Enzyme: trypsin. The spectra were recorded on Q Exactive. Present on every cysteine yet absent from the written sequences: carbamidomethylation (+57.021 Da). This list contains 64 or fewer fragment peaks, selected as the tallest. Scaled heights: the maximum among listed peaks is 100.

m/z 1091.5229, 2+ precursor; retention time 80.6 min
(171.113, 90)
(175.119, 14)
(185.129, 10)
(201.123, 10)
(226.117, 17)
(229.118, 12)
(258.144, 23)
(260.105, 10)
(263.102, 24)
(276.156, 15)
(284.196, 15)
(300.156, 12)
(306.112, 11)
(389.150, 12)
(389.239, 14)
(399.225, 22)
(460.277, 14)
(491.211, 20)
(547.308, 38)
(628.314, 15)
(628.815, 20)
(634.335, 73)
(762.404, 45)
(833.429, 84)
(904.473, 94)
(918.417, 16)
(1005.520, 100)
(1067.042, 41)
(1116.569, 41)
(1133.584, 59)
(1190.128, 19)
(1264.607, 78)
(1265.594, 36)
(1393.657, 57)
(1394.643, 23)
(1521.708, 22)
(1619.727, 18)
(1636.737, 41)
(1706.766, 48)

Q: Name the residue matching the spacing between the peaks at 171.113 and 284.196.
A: A gap of 113.083 fits leucine or isoleucine (L/I), residue mass 113.084.

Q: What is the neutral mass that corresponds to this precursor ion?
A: In daltons, 2181.031, from (m/z − 1.00728) × 2.

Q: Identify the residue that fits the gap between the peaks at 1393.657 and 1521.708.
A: The residue matching the gap of 128.051 is glutamine (Q), residue mass 128.059.

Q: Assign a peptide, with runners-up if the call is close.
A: VALDFDQEMQTAAQSSALEK, 99%

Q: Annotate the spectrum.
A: {"171.11": "b2", "185.13": "AL internal", "201.12": "LD-CO internal", "229.12": "LD internal", "258.14": "y2-H2O", "260.11": "MQ internal", "263.10": "DF internal", "276.16": "y2", "284.20": "b3", "300.16": "ALD internal", "389.15": "QEM internal", "389.24": "y3", "399.23": "b4", "460.28": "y4", "491.21": "LDFD internal", "547.31": "y5", "634.34": "y6", "762.40": "y7", "833.43": "y8", "904.47": "y9", "918.42": "b8", "1005.52": "y10", "1116.57": "y11-NH3", "1133.58": "y11", "1264.61": "y12", "1393.66": "y13", "1521.71": "y14", "1619.73": "y15-NH3", "1636.74": "y15"}

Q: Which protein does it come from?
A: Actin (PANT1444_LOCUS18605, A0A6T7U5C1), residues 220 to 239.

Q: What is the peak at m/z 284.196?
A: The signal at m/z 284.196 is annotated b3: the first 3 residues (VAL), charge 1+.

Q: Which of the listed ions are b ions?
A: b2, b3, b4 and b8.